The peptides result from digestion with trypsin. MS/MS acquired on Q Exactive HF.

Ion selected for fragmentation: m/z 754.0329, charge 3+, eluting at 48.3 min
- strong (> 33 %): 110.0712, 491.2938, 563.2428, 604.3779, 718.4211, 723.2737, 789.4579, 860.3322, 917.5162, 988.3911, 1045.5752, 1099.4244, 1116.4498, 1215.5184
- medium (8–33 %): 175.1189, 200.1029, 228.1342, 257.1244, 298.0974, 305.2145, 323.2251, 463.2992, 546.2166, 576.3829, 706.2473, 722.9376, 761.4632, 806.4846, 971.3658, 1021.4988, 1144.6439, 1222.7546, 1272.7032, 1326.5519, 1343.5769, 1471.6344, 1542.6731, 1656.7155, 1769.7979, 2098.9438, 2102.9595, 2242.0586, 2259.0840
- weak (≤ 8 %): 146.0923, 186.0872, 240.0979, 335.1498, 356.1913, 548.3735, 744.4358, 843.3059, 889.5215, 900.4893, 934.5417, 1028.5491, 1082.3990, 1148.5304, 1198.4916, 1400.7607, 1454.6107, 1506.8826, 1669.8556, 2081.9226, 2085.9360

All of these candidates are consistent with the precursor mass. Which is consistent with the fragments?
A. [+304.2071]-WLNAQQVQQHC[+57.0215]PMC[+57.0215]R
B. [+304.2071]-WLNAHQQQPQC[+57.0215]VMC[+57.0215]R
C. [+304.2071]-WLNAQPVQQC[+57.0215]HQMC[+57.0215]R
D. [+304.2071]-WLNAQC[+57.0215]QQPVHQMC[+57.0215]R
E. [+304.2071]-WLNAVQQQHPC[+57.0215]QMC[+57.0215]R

Answer: A
Matched b and y ion counts: 22 for A, 11 for B, 13 for C, 13 for D and 15 for E.

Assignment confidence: high
Fragment matches:
b3	718.4211
y6	860.3322
y4	563.2428
b4	789.4579
y8	1116.4498
y5	723.2737
b5	917.5162
b2	604.3779
y7	988.3911
b6	1045.5752
y9	1215.5184
b1	491.2938
immonium H	110.0712
y8-NH3	1099.4244
y10	1343.5769
b7	1144.6439
y7-NH3	971.3658
y1	175.1189
y10-NH3	1326.5519
a2	576.3829
y13	1656.7155
LN internal	228.1342
y5-NH3	706.2473
y12	1542.6731
y4-NH3	546.2166
y11	1471.6344
y14	1769.7979
a1	463.2992
AQ internal	200.1029
b8	1272.7032
cleaved tag	305.2145
a4	761.4632
QQ internal	257.1244
HC[+57.0215] internal	298.0974
y2	335.1498
b9	1400.7607
a5	889.5215
y6-NH3	843.3059
b6-NH3	1028.5491
y9-NH3	1198.4916
y11-NH3	1454.6107
b5-NH3	900.4893
NA internal	186.0872
QQV internal	356.1913